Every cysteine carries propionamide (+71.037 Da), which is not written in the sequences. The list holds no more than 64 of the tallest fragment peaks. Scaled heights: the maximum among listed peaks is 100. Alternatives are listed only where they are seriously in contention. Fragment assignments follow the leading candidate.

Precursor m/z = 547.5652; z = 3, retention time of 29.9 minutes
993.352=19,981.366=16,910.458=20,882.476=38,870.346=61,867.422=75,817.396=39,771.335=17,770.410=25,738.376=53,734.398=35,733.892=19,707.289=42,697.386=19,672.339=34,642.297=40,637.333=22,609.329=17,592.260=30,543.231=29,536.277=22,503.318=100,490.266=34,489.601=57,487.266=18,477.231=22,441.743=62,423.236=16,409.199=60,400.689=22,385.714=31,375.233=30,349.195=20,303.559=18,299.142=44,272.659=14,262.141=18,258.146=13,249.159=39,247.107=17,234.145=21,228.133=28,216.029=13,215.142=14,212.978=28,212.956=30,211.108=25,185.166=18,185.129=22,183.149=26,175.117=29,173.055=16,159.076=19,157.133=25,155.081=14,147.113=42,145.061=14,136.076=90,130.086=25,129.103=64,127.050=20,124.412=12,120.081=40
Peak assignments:
147.113  y1 +K
262.141  y2 +D
477.231  y4 +SQ
592.260  y5 +D
707.289  y6 +D
870.346  y7 +Y
543.231  b5
642.297  b6 +V
771.335  b7 +E
129.103  y1-H2O
130.086  y1-NH3
981.366  y8-H2O
120.081  imm. F
136.076  imm. Y
Sequences that fit:
- GHSFNVEYDDSQDK (prob. 0.99)
Formula: C69H97N19O28 | Precursor error: -0.8 ppm | Protein's organism: Bos taurus | Observed mass: 1639.674 Da

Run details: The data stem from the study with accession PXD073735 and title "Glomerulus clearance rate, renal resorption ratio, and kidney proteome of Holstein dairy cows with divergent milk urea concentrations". Organism of origin: Bos taurus. Sample details: strain: German Holstein; material: kidney cortex and medulla; medium: total mixed ration, 15% crude protein. Digestion: trypsin. The instrument was Q Exactive HF.